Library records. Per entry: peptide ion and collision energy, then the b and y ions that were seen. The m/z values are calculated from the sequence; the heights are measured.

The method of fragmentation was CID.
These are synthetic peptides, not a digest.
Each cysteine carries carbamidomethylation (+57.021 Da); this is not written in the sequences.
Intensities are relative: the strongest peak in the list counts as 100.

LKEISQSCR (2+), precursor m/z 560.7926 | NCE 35
(175.119, 2) <y1>
(242.186, 15) <b2>
(286.176, 4) <b5(2+)>
(319.140, 1) <y5(2+)>
(335.150, 3) <y2>
(350.205, 1) <b6(2+)>
(371.229, 20) <b3>
(375.682, 1) <y6(2+)>
(422.182, 13) <y3>
(440.203, 2) <y7(2+)>
(484.313, 16) <b4>
(504.251, 28) <y8(2+)>
(550.240, 21) <y4>
(571.345, 3) <b5>
(637.272, 59) <y5>
(699.404, 6) <b6>
(750.356, 44) <y6>
(786.436, 2) <b7>
(879.399, 100) <y7>
(946.466, 3) <b8>
(1007.494, 1) <y8>

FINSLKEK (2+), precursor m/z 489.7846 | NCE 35
(147.113, 1) <y1>
(259.171, 1) <y4(2+)>
(261.160, 16) <b2>
(276.155, 3) <y2>
(352.211, 1) <b6(2+)>
(359.708, 6) <y6(2+)>
(375.203, 4) <b3>
(404.250, 5) <y3>
(416.250, 9) <y7(2+)>
(416.732, 9) <b7(2+)>
(462.235, 3) <b4>
(517.334, 5) <y4>
(575.319, 2) <b5>
(604.366, 15) <y5>
(703.414, 1) <b6>
(718.409, 100) <y6>
(831.493, 4) <y7>
(832.456, 8) <b7>

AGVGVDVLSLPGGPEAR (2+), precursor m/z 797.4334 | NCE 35
(228.134, 1) <b3>
(246.156, 1) <y2>
(285.156, 1) <b4>
(375.199, 1) <y3>
(384.224, 1) <b5>
(398.719, 1) <y8(2+)>
(442.235, 1) <y9(2+)>
(472.251, 2) <y4>
(498.777, 1) <y10(2+)>
(499.251, 2) <b6>
(529.273, 3) <y5>
(548.311, 1) <y11(2+)>
(586.294, 5) <y6>
(598.320, 5) <b7>
(605.825, 1) <y12(2+)>
(655.359, 1) <y13(2+)>
(683.347, 100) <y7>
(711.404, 11) <b8>
(733.404, 1) <y15(2+)>
(798.436, 1) <b9>
(883.463, 29) <y9>
(911.520, 21) <b10>
(996.547, 16) <y10>
(1008.572, 1) <b11>
(1065.594, 1) <b12>
(1095.616, 4) <y11>
(1122.615, 1) <b13>
(1210.643, 8) <y12>
(1219.668, 1) <b14>
(1309.711, 1) <y13>
(1348.711, 1) <b15>
(1366.733, 1) <y14>
(1419.748, 1) <b16>

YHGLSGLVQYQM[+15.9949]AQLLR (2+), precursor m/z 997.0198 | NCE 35
(288.203, 1) <y2>
(301.130, 28) <b2>
(358.151, 19) <b3>
(401.287, 11) <y3>
(414.224, 1) <b8(2+)>
(471.235, 12) <b4>
(478.253, 2) <b9(2+)>
(529.346, 16) <y4>
(558.267, 18) <b5>
(600.383, 23) <y5>
(615.289, 9) <b6>
(633.337, 1) <y10(2+)>
(689.879, 3) <y11(2+)>
(697.332, 2) <b12(2+)>
(718.390, 1) <y12(2+)>
(728.373, 60) <b7>
(747.418, 17) <y6>
(818.448, 4) <y14(2+)>
(827.441, 79) <b8>
(846.959, 9) <y15(2+)>
(853.422, 5) <b15(2+)>
(875.477, 43) <y7>
(955.500, 60) <b9>
(1038.540, 61) <y8>
(1118.563, 30) <b10>
(1166.599, 100) <y9>
(1246.621, 16) <b11>
(1265.667, 75) <y10>
(1378.751, 10) <y11>
(1393.657, 10) <b12>
(1435.773, 41) <y12>
(1464.694, 10) <b13>
(1522.805, 55) <y13>
(1592.753, 11) <b14>
(1635.889, 7) <y14>
(1692.910, 69) <y15>
(1705.837, 7) <b15>
(1818.921, 19) <b16>